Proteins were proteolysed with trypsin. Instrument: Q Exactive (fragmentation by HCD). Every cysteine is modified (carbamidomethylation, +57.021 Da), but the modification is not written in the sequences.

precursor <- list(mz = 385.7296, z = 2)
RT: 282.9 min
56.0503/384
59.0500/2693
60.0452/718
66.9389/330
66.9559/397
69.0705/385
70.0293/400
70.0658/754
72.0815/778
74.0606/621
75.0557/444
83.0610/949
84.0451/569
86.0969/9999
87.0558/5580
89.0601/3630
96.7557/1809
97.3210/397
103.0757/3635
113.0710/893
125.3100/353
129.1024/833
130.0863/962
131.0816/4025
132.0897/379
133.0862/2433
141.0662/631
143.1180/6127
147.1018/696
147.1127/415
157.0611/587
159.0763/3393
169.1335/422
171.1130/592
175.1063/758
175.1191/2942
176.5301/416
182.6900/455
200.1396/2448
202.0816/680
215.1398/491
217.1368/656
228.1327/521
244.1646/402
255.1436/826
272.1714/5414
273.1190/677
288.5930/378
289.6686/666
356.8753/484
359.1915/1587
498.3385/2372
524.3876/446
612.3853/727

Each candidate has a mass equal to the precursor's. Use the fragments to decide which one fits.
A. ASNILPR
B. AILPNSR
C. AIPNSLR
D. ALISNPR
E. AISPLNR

A, sequence ASNILPR. b and y ions matched in the spectrum: 6 for A, 1 for B, 1 for C, 2 for D and 1 for E.

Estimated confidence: 95%
Identified fragments: 86.10 -> L/I immonium, 87.06 -> N immonium, 272.17 -> y(2), 131.08 -> a(2), 159.08 -> b(2), 175.12 -> y(1), 498.34 -> y(4), 255.14 -> y(2)-NH3, 70.07 -> P immonium, 612.39 -> y(5), 60.05 -> S immonium, 273.12 -> b(3), 141.07 -> b(2)-H2O